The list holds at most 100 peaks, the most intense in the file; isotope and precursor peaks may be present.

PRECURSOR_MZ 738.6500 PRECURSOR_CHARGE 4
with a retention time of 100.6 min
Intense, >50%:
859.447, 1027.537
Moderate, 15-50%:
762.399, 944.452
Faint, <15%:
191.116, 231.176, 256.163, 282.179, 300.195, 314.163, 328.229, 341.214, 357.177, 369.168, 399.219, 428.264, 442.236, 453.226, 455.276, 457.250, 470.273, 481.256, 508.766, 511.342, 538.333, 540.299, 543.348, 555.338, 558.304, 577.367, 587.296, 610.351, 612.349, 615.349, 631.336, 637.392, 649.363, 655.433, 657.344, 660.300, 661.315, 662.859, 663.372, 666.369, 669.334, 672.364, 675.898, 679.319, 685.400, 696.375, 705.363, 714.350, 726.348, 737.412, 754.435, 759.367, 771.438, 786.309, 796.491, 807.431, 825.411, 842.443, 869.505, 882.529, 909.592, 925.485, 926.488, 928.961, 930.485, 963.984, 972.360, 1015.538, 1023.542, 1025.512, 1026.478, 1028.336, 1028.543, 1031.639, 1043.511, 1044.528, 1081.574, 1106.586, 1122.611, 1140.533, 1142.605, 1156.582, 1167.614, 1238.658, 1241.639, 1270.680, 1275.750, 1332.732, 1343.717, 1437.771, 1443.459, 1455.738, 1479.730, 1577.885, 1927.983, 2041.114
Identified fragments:
457.250: y4
558.304: y5
705.363: y6
762.399: y7
859.447: y8
930.485: y9
1027.537: y10
1156.582: y11
660.300: b6
759.367: b7
944.452: b9
1043.511: b10
1142.605: b11
1241.639: b12
540.299: y5-H2O
1479.730: y14-NH3
1025.512: b10-H2O
1026.478: b10-NH3
1437.771: b14-H2O
191.116: a2
300.195: VVT internal
357.177: EQV internal
1028.543: y10 isotope
Suggested sequence: FAPSEQVQGVVVTLLNLEPAPGFTANPR, high, 99%
PTMs: none | Precursor mass error: +5.3 ppm | Matched intensity: 55% | Precursor neutral mass: 2950.571 Da

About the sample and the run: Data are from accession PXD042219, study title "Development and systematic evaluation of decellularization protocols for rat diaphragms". Organism: Rattus norvegicus. The study compares decellularization protocols for rat diaphragms using 1% or 0.1% sodium dodecyl sulfate or 4% sodium deoxycholate, applied by orbital shaking or retrograde perfusion through the vena cava. Decellularized matrices were assessed by DNA quantification, biomechanics, histology, electron microscopy and proteomics. Protein cleavage by trypsin. Acquired on impact II.